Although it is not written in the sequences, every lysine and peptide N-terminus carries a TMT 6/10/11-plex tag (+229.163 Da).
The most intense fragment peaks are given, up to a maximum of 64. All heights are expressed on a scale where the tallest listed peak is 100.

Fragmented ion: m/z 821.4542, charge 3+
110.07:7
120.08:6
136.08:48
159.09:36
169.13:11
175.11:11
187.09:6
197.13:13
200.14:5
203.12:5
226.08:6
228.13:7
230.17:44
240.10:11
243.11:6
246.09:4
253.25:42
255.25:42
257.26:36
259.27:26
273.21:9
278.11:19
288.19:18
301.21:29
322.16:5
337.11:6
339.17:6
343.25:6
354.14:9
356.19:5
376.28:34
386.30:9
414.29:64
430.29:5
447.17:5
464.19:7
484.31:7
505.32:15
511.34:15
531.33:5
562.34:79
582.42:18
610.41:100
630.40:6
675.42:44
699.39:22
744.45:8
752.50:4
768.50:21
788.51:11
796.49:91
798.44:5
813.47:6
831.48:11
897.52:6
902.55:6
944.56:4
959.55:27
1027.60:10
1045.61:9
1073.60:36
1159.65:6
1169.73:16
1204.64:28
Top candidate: ALPVWYNMVEQNLIGEK
Reliability: 0.99
Could also be: none in contention
Molecular formula: C108[13C]8H182N24[15N]2O30S
Theoretical neutral mass: 2461.3445 Da
Bond coverage: 15 of 16
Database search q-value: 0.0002
Peak labels:
110.07:7 unassigned
120.08:6 unassigned
136.08:48 Y immonium
159.09:36 W immonium
169.13:11 internal PV-CO
175.11:11 unassigned
187.09:6 unassigned
197.13:13 internal PV
200.14:5 internal NL-CO
203.12:5 unassigned
226.08:6 unassigned
228.13:7 internal NL
230.17:44 cleaved tag
240.10:11 unassigned
243.11:6 internal QN
246.09:4 internal NM
253.25:42 unassigned
255.25:42 unassigned
257.26:36 unassigned
259.27:26 unassigned
273.21:9 a1
278.11:19 internal YN
288.19:18 unassigned
301.21:29 b1
322.16:5 unassigned
337.11:6 unassigned
339.17:6 unassigned
343.25:6 unassigned
354.14:9 unassigned
356.19:5 internal QNL
376.28:34 y1
386.30:9 a2
414.29:64 b2
430.29:5 unassigned
447.17:5 unassigned
464.19:7 internal WYN
484.31:7 unassigned
505.32:15 y2
511.34:15 b3
531.33:5 unassigned
562.34:79 y3
582.42:18 a4
610.41:100 b4
630.40:6 unassigned
675.42:44 y4
699.39:22 unassigned
744.45:8 unassigned
752.50:4 unassigned
768.50:21 a5
788.51:11 y5
796.49:91 b5
798.44:5 unassigned
813.47:6 unassigned
831.48:11 unassigned
897.52:6 unassigned
902.55:6 y6
944.56:4 unassigned
959.55:27 b6
1027.60:10 unassigned
1045.61:9 a7
1073.60:36 b7
1159.65:6 y8
1169.73:16 unassigned
1204.64:28 b8

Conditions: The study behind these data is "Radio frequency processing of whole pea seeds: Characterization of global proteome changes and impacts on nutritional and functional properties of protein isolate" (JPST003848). Source organism: Lathyrus oleraceus subsp. oleraceus. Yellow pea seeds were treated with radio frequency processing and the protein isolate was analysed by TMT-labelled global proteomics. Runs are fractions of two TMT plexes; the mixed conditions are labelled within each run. Recorded for this sample: material: seed protein isolate. The enzyme used for digestion was trypsin. Source instrument: Q Exactive.